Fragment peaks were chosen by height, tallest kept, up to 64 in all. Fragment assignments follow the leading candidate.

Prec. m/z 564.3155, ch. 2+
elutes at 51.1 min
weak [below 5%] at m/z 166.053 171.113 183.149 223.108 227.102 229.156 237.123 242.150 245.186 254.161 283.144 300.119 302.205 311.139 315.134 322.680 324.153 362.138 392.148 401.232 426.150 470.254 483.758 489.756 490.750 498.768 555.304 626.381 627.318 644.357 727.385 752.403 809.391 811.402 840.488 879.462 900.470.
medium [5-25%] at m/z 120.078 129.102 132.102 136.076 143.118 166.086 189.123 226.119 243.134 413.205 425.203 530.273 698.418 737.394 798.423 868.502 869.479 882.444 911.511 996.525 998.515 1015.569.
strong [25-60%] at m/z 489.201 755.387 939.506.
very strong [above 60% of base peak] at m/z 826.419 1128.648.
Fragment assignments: 132.102 (y(1)), 189.123 (y(2)), 302.205 (y(3)), 254.161 (b(2)), 401.232 (b(3)), 530.273 (b(4)), 627.318 (b(5)), 755.387 (b(6)), 826.419 (b(7)), 939.506 (b(8)), 470.254 (b(8) 2+), 996.525 (b(9)), 498.768 (b(9) 2+), 171.113 (y(2)-H2O), 809.391 (b(7)-NH3), 489.756 (b(9)-H2O 2+), 727.385 (a(6)), 798.423 (a(7)), 911.511 (a(8)), 555.304 (precursor-H2O 2+), 226.119 (internal PQ), 227.102 (internal EP), 242.150 (internal ALG), 120.078 (imm. F)
Best match: RPFEPQALGL - 99%
Calculated monoisotopic mass: 1126.6135 Da | Explained intensity: 54% | Backbone bonds with an ion: 8 of 9 | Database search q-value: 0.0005 | Protein's organism: Homo sapiens | Neutral mass: 1126.616 Da | Order not fixed by the main ion series: R1-P2

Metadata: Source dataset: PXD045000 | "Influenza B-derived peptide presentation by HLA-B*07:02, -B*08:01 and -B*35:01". Derived from Homo sapiens. Sample details: strain: C1R.B*07:02; material: B-lymphoblastoid cells; genotype: transfected with HLA-B*07:02; treatment: uninfected; extract: HLA class I peptides immunopurified with W6/32 antibody; fraction: pool 3. Protease: none. These spectra were measured on Q Exactive.